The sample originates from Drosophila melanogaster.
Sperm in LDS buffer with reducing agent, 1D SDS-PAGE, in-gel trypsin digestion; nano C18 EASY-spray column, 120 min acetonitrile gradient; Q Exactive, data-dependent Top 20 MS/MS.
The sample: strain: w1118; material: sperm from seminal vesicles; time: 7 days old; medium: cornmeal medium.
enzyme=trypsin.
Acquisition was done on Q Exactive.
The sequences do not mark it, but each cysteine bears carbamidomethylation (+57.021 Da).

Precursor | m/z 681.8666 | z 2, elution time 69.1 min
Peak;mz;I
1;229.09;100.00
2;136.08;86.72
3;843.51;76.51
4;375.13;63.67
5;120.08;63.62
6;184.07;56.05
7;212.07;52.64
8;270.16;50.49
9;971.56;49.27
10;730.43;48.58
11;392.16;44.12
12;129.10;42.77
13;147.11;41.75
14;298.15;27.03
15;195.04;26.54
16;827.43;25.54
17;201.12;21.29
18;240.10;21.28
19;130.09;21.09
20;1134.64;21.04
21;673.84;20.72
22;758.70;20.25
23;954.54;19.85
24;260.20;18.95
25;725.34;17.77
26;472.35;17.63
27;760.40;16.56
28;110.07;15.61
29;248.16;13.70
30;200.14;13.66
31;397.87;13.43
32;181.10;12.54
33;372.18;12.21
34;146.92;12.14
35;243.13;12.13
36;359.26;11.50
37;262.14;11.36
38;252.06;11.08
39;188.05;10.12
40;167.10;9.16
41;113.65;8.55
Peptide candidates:
#1 NNYQIEELVLK (high)
PTMs: none
Formula: C61H99N15O20
Matched intensity: 60%
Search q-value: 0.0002
Protein: Dynein-1, subspecies f (Dhc98D, Q9VAV5)
Taxon: Drosophila melanogaster
Observed mass: 1361.719 Da
Order not shown by the fragments: none
Peak identities: b2 229.09; imm. Y 136.08; y7 843.51; b3-NH3 375.13; b2-NH3 212.07; y8 971.56; y6 730.43; b3 392.16; y1-H2O 129.10; y1 147.11; y1-NH3 130.09; y9 1134.64; y8-NH3 954.54; y2 260.20; y4 472.35; internal IEE 372.18; internal IE 243.13; y3 359.26